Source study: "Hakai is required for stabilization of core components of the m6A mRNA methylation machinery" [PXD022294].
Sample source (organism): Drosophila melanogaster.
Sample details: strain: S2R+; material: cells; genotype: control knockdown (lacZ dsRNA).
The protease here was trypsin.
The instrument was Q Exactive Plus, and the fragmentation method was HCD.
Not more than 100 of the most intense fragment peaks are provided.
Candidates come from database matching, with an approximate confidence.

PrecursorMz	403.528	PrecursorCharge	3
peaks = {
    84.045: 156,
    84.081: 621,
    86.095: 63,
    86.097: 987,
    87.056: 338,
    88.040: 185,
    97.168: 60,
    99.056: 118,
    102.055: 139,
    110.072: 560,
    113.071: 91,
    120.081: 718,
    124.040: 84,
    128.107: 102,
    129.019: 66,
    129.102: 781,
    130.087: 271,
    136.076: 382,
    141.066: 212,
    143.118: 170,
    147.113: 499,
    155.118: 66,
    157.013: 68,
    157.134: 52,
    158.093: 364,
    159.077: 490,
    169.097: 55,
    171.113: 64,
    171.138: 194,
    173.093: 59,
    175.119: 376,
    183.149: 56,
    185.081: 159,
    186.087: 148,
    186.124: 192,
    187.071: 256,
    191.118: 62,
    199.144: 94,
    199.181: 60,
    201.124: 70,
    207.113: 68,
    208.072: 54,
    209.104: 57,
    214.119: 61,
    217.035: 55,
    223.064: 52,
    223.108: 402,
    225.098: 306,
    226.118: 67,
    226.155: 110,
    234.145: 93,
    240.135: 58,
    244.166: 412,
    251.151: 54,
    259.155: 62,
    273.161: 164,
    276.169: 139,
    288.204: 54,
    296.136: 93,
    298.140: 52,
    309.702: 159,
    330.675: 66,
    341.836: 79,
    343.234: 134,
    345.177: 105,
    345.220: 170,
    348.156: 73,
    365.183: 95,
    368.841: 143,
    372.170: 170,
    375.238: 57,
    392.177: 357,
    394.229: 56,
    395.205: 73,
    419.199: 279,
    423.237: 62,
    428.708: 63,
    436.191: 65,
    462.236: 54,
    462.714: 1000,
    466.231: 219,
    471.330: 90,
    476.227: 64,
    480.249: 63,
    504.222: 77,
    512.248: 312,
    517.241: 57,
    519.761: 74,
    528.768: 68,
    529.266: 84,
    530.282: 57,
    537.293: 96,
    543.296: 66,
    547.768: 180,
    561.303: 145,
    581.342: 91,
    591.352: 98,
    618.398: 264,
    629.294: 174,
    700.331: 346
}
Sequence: NAVSHAYTW[Dioxidation]K [90%]
Modifications: dioxidation on W9; Calculated monoisotopic mass: 1207.5622 Da; Matched intensity: 40%; Bonds covered: 9 of 9; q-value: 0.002; Source protein: GH01576p (msk, Q86NK4); Organism: Drosophila melanogaster; Observed mass: 1207.562 Da; Residues whose order the peaks leave open: none
Fragment assignments:
y1 +K: 147.113
y2 +W[Dioxidation]: 365.183
y3 +T: 466.231
y4 +Y: 629.294
y5 +A: 700.331
y6 2+ +H: 419.199
y7 2+ +S: 462.714
y8 2+ +V: 512.248
y8 3+: 341.836
y9 2+ +A: 547.768
b2 +NA: 186.087
y1-H2O: 129.102
y1-NH3: 130.087
y2-NH3: 348.156
a1: 87.056
a2: 158.093
int(SHA): 296.136
int(HAY): 372.170
int(AVSH): 395.205
Imm-K-NH3: 84.081
Imm-H: 110.072
Imm-Y: 136.076